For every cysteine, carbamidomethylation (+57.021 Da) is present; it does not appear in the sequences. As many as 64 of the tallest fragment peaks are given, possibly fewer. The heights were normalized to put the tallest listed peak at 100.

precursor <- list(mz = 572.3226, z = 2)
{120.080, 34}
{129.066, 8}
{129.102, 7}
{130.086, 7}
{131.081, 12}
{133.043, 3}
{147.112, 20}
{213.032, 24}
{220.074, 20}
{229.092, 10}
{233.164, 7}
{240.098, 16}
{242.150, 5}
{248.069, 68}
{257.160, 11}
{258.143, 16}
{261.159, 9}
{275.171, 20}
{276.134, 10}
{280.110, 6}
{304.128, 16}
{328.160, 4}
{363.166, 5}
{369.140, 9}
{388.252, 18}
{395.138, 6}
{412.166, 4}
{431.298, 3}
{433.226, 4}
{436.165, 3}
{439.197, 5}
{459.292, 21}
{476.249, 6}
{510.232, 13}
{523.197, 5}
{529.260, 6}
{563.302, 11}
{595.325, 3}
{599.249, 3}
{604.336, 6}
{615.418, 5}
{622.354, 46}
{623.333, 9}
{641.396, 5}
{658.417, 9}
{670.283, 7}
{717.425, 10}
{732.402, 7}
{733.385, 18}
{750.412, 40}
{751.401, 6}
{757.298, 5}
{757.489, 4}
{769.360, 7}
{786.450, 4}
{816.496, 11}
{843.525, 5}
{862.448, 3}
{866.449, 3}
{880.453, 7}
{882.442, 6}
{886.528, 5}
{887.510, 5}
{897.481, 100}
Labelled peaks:
- y_1-H2O, 129.102
- y_1-NH3, 130.086
- y_1, 147.112
- b_2-H2O, 240.098
- b_3-H2O, 369.140
- y_3, 431.298
- precursor-H2O(2+), 563.302
- y_5-NH3, 641.396
- y_5, 658.417
- y_6, 757.489
- y_7, 886.528
Call: EQEVNILK[+43.0058]K
Assignment confidence: toss-up
Runners-up: n/a
Precursor neutral mass: 1142.631 Da

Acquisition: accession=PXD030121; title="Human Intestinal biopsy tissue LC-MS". Derived from Homo sapiens. Experimental condition: material: colon biopsy tissue; clinical group: severe ulcerative colitis; treatment: none (no infliximab history). The enzyme used for digestion was trypsin. Instrument used: Orbitrap Exploris 480. Fragmentation used: HCD.